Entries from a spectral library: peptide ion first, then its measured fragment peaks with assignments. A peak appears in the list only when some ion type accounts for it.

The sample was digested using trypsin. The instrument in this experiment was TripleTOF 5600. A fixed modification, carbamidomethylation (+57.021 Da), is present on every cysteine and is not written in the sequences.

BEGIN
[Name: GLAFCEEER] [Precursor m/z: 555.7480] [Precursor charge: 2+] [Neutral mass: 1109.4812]
#ProductMz	RelativeIntensity (%)	Annotation
120.079	31	immonium F
143.120	45	a2
171.110	45	b2
242.150	24	b3
304.161	26	y2
433.205	17	y3
470.690	10	y7²⁺
562.252	42	y4
705.261	7	y5-NH3
722.266	76	y5
869.354	100	y6
936.371	10	b8
940.382	69	y7
END
Confidence in the match: confident

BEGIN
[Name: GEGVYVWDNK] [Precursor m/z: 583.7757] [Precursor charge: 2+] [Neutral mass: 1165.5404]
#ProductMz	RelativeIntensity (%)	Annotation
129.103	26	y1-H2O
136.074	13	immonium Y
230.079	13	internal DN
244.094	30	b3
261.155	22	y2
320.162	21	internal GVY
404.187	13	y6-NH3²⁺
562.266	47	y4
661.333	53	y5
824.393	100	y6
980.480	69	y8
END
Confidence in the match: confident

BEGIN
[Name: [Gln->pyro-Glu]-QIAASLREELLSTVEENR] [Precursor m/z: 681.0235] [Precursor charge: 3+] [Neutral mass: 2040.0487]
#ProductMz	RelativeIntensity (%)	Annotation
112.087	7	immonium R-NH3
225.120	7	b2
296.159	14	b3
418.204	18	y3
436.215	13	b5-H2O
547.245	63	y4
646.315	66	y5
729.362	11	y6-H2O
834.387	73	y7
873.452	11	y15²⁺
947.468	14	y8
953.504	25	a9
981.507	53	b9
1076.554	7	b10-H2O
1094.576	100	b10
1179.666	11	a11
1207.659	29	b11
1294.692	7	b12
1494.810	4	b14
END
Confidence in the match: confident

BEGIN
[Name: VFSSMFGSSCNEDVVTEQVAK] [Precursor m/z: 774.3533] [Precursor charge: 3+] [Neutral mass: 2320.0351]
#ProductMz	RelativeIntensity (%)	Annotation
120.082	10	immonium F
129.102	2	y1-H2O
130.087	2	y1-NH3
133.044	2	immonium C(cam)
147.113	5	y1
200.140	2	y2-H2O
201.123	2	y2-NH3
218.150	9	y2
219.150	15	a2
226.082	3	internal NE-H2O
231.099	5	internal TE
240.097	3	internal EQ-H2O
244.092	4	internal NE
247.144	11	b2
258.109	5	internal EQ
275.081	3	internal CN
288.102	5	internal SSM-H2O
306.111	4	internal SSM
316.164	4	b3-H2O
317.222	10	y3
334.178	5	b3
359.158	14	internal TEQ
403.199	7	b4-H2O
428.252	6	y4-NH3
445.278	14	y4
453.179	5	internal FSSM
458.229	16	internal VTEQ
519.151	7	internal CNED
524.257	7	a5
534.242	12	b5-H2O
552.252	19	b5
557.292	9	y5-NH3
574.319	27	y5
663.295	5	y18³⁺
671.322	6	a6
675.367	100	y6
681.307	9	b6-H2O
699.315	25	b6
756.340	6	b7
756.430	5	y7-H2O
825.354	7	b8-H2O
843.367	9	b8
873.503	29	y8
912.385	4	b9-H2O
930.403	5	b9
988.532	41	y9
1072.432	3	b10-H2O
1090.435	4	b10
1099.564	3	y10-H2O
1117.575	10	y10
1204.476	5	b11
1214.598	3	y11-NH3
1231.606	9	y11
1333.521	5	b12
1391.649	3	y12
1430.541	3	b13-H2O
1431.521	6	b13-NH3
1448.550	37	b13
1529.605	3	b14-H2O
1547.627	10	b14
1622.731	2	y15
1646.688	8	b15
1747.724	3	b16
1769.808	11	y16
2074.910	6	y19
2103.912	6	b19
2174.937	5	b20
END
Confidence in the match: confident

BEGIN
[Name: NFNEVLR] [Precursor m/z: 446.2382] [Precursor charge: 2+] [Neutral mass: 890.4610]
#ProductMz	RelativeIntensity (%)	Annotation
120.081	34	immonium F
158.095	10	y1-NH3
175.117	28	y1
216.097	10	internal NE-CO
234.124	28	a2
244.091	13	internal NE
245.091	12	b2-NH3
262.116	13	b2
271.179	11	y2-NH3
288.203	18	y2
387.272	23	y3
498.305	8	y4-H2O
516.309	20	y4
612.344	8	y5-H2O
613.333	13	y5-NH3
630.358	100	y5
777.430	4	y6
END
Confidence in the match: confident